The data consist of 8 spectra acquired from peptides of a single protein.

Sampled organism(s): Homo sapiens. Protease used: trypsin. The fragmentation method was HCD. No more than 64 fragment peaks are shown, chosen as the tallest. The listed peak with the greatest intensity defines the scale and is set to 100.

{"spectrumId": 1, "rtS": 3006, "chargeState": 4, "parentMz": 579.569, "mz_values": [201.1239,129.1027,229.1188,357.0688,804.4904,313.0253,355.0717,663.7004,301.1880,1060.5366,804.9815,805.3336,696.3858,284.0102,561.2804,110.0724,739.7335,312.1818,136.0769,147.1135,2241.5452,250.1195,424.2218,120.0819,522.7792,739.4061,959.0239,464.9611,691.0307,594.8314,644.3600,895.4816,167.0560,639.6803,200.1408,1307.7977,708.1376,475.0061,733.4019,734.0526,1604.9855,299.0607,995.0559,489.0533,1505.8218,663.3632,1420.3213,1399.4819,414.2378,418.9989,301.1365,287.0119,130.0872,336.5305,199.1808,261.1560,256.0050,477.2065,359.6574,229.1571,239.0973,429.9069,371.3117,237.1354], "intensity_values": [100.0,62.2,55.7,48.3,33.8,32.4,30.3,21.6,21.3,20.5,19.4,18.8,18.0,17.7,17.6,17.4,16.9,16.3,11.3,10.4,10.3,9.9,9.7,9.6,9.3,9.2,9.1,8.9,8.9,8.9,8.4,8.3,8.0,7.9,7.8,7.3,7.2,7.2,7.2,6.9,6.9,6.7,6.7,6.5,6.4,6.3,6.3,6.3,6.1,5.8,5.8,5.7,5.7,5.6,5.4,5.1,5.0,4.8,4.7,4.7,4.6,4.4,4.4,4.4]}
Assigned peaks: {"147.11": "y1", "261.16": "y2", "424.22": "y3", "561.28": "y4", "1060.54": "y9", "594.83": "y10^2", "644.36": "y11^2", "429.91": "y11^3", "959.02": "y16^2", "639.68": "y16^3", "663.36": "y17^3", "696.39": "y18^3", "739.41": "y19^3", "229.12": "b2", "129.10": "y1-H2O", "130.09": "y1-NH3", "201.12": "a2", "414.24": "internal EVKG", "110.07": "H immonium", "136.08": "Y immonium"}
Candidates:
1. VEVAKMIQEVKGEVTIHYNK: almost certain, 99%

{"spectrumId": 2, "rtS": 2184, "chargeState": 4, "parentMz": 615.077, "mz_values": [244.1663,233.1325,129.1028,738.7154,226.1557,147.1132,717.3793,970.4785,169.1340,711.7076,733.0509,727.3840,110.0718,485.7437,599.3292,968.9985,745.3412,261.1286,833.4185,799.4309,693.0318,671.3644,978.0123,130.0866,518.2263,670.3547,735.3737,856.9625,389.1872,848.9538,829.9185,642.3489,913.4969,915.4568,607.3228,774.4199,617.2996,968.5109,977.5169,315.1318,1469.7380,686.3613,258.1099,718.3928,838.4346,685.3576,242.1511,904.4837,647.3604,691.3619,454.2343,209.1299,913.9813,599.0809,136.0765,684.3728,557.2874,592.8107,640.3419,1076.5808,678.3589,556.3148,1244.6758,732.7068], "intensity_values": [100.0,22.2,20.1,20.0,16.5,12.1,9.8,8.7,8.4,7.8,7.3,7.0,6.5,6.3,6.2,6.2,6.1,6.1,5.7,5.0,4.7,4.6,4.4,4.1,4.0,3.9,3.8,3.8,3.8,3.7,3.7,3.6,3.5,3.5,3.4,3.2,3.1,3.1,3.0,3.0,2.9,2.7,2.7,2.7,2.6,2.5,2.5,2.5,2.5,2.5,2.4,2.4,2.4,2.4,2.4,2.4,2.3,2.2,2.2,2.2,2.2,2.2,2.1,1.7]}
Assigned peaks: {"147.11": "y1", "244.17": "y2", "671.36": "y6", "1076.58": "y9", "607.32": "y10^2", "856.96": "y15^2", "647.36": "y17^3", "733.05": "y19^3", "261.13": "b2", "389.19": "b3", "518.23": "b4", "617.30": "b5", "1244.68": "b11", "691.36": "b12^2", "829.92": "b14^2", "738.72": "b19^3", "129.10": "y1-H2O", "130.09": "y1-NH3", "226.16": "y2-H2O", "454.23": "b4-CH4SO", "727.38": "b6-H2O", "557.29": "b10-H2O^2", "233.13": "a2", "599.08": "precursor-CH4SO^4", "242.15": "internal IQ", "258.11": "internal QE", "315.13": "internal QAD", "110.07": "H immonium", "136.08": "Y immonium", "599.33": "precursor-CH4SO^4+i"}
Candidates:
1. M(+15.99)IQEVKGEVTIHYNKLQADPK: almost certain, 99%

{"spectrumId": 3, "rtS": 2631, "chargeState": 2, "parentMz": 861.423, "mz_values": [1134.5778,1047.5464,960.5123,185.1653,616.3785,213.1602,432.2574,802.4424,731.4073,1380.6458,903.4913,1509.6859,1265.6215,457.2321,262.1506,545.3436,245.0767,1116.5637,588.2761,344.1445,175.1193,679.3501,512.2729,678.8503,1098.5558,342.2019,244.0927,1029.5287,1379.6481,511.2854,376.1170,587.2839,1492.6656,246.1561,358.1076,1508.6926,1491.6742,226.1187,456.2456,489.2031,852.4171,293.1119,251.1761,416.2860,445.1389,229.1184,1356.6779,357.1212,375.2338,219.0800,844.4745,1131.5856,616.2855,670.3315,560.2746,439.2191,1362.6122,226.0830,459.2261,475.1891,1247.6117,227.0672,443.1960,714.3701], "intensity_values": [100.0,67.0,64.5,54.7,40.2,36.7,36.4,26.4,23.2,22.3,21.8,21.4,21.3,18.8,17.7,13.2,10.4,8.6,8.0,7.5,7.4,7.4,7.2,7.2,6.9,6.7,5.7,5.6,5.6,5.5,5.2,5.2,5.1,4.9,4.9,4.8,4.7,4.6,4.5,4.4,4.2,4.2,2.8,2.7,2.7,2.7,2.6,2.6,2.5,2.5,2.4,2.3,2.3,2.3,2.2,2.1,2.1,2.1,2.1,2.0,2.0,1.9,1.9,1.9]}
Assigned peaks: {"175.12": "y1", "262.15": "y2", "375.23": "y3", "432.26": "y4", "545.34": "y5", "616.38": "y6", "731.41": "y7", "802.44": "y8", "903.49": "y9", "960.51": "y10", "1047.55": "y11", "1134.58": "y12", "1265.62": "y13", "1380.65": "y14", "1509.69": "y15", "213.16": "b2", "342.20": "b3", "457.23": "b4", "588.28": "b5", "1029.53": "y11-H2O", "1116.56": "y12-H2O", "1247.61": "y13-H2O", "1491.67": "y15-H2O", "1492.67": "y15-NH3", "439.22": "b4-H2O", "185.17": "a2", "560.27": "a5", "852.42": "precursor-H2O^2", "219.08": "internal MS", "227.07": "internal EN(+0.98)-H2O", "229.12": "internal VE", "245.08": "internal EN(+0.98)", "344.14": "internal VEN(+0.98)", "358.11": "internal EN(+0.98)M-H2O", "376.12": "internal EN(+0.98)M", "475.19": "internal VEN(+0.98)M"}
Candidates:
1. LVEN(+0.98)MSSGTADALGLSR: almost certain, 99%

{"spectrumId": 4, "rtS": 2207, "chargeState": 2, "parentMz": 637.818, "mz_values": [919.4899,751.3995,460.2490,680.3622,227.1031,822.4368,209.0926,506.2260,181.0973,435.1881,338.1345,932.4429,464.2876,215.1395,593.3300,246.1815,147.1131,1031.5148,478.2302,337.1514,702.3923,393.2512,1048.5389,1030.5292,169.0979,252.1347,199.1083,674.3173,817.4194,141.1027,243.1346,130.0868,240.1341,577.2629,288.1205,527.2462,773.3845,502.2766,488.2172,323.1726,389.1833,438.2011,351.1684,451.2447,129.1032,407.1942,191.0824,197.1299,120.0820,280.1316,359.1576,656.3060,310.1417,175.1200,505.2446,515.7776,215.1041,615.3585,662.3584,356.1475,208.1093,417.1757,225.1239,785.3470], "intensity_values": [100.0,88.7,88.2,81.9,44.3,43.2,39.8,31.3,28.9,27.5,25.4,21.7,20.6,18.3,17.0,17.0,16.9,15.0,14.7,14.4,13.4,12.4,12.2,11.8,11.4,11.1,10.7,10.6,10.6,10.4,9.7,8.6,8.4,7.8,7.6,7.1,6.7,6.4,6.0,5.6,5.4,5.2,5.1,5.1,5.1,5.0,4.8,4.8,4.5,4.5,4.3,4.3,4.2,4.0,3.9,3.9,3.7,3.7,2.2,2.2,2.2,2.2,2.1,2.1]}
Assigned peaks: {"147.11": "y1", "246.18": "y2", "393.25": "y3", "464.29": "y4", "593.33": "y5", "680.36": "y6", "751.40": "y7", "822.44": "y8", "919.49": "y9", "460.25": "y9^2", "1048.54": "y10", "227.10": "b2", "356.15": "b3", "129.10": "y1-H2O", "130.09": "y1-NH3", "662.36": "y6-H2O", "451.24": "y9-H2O^2", "1030.53": "y10-H2O", "1031.51": "y10-NH3", "209.09": "b2-H2O", "338.13": "b3-H2O", "435.19": "b4-H2O", "506.23": "b5-H2O", "577.26": "b6-H2O", "199.11": "a2", "141.10": "internal PA-CO", "169.10": "internal PA", "240.13": "internal PAA", "288.12": "internal ASE", "359.16": "internal AASE", "527.25": "internal PAASEA", "120.08": "F immonium"}
Candidates:
1. EPQ(+0.98)PAASEAFVK: almost certain, 99%

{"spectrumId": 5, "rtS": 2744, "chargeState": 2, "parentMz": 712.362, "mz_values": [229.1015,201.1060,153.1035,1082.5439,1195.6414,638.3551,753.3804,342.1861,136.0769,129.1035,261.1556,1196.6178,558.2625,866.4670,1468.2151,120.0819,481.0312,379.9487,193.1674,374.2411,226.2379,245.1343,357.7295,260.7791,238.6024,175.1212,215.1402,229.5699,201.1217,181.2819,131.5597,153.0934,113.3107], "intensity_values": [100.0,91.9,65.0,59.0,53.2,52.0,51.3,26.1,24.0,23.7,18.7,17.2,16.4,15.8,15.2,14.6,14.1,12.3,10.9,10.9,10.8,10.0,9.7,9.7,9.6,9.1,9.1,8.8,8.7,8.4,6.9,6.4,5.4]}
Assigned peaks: {"261.16": "y2", "374.24": "y3", "638.36": "y5", "753.38": "y6", "866.47": "y7", "1082.54": "y9", "229.10": "b2", "342.19": "b3", "558.26": "b5", "129.10": "y1-H2O", "201.11": "a2", "215.14": "internal LT", "245.13": "internal ML", "136.08": "Y immonium"}
Candidates:
1. PMLTDLN(+0.98)TYLNK: almost certain, 99%

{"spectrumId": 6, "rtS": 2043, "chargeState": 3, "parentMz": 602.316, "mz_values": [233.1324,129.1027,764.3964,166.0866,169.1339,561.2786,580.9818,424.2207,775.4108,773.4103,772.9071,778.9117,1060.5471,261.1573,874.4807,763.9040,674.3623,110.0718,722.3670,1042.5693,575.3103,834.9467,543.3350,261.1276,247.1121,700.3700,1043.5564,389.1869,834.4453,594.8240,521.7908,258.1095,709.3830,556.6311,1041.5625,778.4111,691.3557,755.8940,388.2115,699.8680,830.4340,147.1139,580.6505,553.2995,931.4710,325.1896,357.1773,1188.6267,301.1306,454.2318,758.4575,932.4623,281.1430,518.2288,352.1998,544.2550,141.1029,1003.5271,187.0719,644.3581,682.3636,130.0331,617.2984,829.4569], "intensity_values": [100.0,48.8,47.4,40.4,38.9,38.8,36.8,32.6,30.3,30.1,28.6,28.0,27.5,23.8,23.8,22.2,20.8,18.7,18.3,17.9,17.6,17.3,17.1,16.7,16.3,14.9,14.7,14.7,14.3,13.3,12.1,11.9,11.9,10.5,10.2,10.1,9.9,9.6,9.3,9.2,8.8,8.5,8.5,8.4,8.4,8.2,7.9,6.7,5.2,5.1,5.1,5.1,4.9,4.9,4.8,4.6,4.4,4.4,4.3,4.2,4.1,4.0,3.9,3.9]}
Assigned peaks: {"147.11": "y1", "261.16": "y2", "424.22": "y3", "561.28": "y4", "281.14": "y4^2", "674.36": "y5", "775.41": "y6", "388.21": "y6^2", "874.48": "y7", "1003.53": "y8", "1060.55": "y9", "1188.63": "y10", "594.82": "y10^2", "644.36": "y11^2", "829.46": "y14^2", "553.30": "y14^3", "261.13": "b2", "389.19": "b3", "518.23": "b4", "617.30": "b5", "931.47": "b8", "691.36": "b12^2", "129.10": "y1-H2O", "544.26": "y4-NH3", "699.87": "y12-H2O^2", "700.37": "y12-NH3^2", "763.90": "y13-H2O^2", "764.40": "y13-NH3^2", "325.19": "b3-CH4SO", "454.23": "b4-CH4SO", "682.36": "b12-H2O^2", "233.13": "a2", "580.98": "precursor-CH4SO^3", "187.07": "internal GE", "258.11": "internal QE", "301.13": "internal HY", "352.20": "internal TIH", "357.18": "internal QEV", "110.07": "H immonium"}
Candidates:
1. M(+15.99)IQEVKGEVTIHYNK: almost certain, 99%

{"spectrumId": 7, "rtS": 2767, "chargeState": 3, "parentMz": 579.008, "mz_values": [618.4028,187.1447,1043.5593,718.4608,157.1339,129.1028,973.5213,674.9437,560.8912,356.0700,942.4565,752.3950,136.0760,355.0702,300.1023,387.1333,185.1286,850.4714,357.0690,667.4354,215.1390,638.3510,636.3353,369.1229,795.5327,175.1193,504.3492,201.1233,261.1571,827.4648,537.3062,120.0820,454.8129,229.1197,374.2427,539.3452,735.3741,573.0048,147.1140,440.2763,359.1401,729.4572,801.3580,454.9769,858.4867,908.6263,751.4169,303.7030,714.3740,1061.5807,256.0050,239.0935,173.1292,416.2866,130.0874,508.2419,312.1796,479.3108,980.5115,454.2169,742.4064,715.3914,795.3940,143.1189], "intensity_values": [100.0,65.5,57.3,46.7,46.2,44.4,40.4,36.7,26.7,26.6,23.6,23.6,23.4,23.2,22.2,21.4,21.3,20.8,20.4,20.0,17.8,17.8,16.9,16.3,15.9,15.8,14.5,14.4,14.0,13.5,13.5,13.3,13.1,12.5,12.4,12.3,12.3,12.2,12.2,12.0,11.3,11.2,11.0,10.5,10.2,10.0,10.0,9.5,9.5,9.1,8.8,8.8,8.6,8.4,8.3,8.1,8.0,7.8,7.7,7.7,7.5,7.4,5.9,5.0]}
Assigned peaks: {"175.12": "y1", "312.18": "y2", "440.28": "y3", "539.35": "y4", "667.44": "y5", "795.53": "y6", "908.63": "y7", "454.81": "y7^2", "504.35": "y8^2", "560.89": "y9^2", "618.40": "y10^2", "674.94": "y11^2", "718.46": "y12^2", "479.31": "y12^3", "300.10": "b3", "387.13": "b4", "369.12": "b4-H2O", "359.14": "a4", "573.00": "precursor-H2O^3"}
Candidates:
1. (-17.03)-QGMSLDIVLKKVKHR: almost certain, 99%

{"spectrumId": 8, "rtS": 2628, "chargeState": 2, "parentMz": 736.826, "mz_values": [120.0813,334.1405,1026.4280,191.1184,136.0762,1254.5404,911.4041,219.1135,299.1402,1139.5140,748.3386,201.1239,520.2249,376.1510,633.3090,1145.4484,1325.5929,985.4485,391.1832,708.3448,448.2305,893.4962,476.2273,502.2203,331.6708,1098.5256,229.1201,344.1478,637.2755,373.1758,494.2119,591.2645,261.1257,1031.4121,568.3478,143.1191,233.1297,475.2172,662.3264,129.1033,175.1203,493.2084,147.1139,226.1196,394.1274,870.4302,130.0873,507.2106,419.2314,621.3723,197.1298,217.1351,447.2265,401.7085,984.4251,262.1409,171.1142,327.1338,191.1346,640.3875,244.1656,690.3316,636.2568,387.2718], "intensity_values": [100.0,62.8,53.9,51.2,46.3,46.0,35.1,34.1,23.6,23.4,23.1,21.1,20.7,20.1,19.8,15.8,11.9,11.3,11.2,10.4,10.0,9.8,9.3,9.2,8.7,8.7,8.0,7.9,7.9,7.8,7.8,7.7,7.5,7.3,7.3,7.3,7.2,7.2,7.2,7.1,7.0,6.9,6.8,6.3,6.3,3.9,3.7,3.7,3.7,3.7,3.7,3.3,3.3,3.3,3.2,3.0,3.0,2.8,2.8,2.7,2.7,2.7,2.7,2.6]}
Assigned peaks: {"147.11": "y1", "262.14": "y2", "391.18": "y3", "520.22": "y4", "633.31": "y5", "748.34": "y6", "911.40": "y7", "1026.43": "y8", "1139.51": "y9", "1254.54": "y10", "219.11": "b2", "334.14": "b3", "447.23": "b4", "129.10": "y1-H2O", "130.09": "y1-NH3", "373.18": "y3-H2O", "502.22": "y4-H2O", "191.12": "a2", "419.23": "a4", "201.12": "internal DL-CO", "229.12": "internal DL", "344.15": "internal DLD", "394.13": "internal DYD", "507.21": "internal DLDY", "120.08": "F immonium", "136.08": "Y immonium"}
Candidates:
1. FADLDYDIEEDK: almost certain, 99%

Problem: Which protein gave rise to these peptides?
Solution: PRKCA-binding protein (PICK1, Q9NRD5).

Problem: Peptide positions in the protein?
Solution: FADLDYDIEEDK (2-13), VEVAKMIQEVKGEVTIHYNK (84-103), MIQEVKGEVTIHYNK (89-103), MIQEVKGEVTIHYNKLQADPK (89-109), QGMSLDIVLKKVKHR (110-124), LVENMSSGTADALGLSR (125-141), EPQPAASEAFVK (198-209), PMLTDLNTYLNK (230-241).

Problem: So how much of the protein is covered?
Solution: Residue count: 94 covered of 415 total (23%).